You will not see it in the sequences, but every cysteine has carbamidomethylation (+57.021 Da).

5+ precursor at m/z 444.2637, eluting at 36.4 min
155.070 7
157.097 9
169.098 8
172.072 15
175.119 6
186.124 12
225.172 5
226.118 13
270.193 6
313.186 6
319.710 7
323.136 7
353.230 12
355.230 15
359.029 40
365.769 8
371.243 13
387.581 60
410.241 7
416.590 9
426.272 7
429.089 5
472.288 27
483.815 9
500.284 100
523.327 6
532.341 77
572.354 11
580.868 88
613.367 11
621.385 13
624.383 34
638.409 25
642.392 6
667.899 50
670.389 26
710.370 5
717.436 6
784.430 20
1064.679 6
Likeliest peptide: RITELGNVSSPPSKIPLRPR - almost certain
Mods: none | Theoretical neutral mass: 2216.2753 Da | Matched intensity: 86% | Bond coverage: 13 of 19 | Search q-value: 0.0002 | Measured neutral mass: 2216.282 Da | Order not shown by the fragments: R1-I2, S13-I15, P16-P19
Peak assignments: int GN (172.072); y1 (175.119); b3^2 (186.124); b2 (270.193); int PSK (313.186); y5^2 (319.710); b3-H2O (353.230); y9^3 (355.230); b3 (371.243); y10^3 (387.581); int PPSK (410.241); y11^3 (416.590); int PSKI (426.272); a4 (472.288); y8^2 (483.815); b4 (500.284); int PPSKI (523.327); y9^2 (532.341); y10-NH3^2 (572.354); y10^2 (580.868); b5 (613.367); y5-NH3 (621.385); y11^2 (624.383); y5 (638.409); a6 (642.392); y12^2 (667.899); b6 (670.389); y13^2 (717.436); b7 (784.430)

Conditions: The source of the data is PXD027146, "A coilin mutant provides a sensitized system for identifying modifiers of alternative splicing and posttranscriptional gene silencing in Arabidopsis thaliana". The sample was taken from Arabidopsis thaliana. Sample details: strain: Col-0; material: seedlings; time: 2 weeks old. Enzymatic digestion was performed using trypsin. MS/MS on Q Exactive, fragmentation by HCD.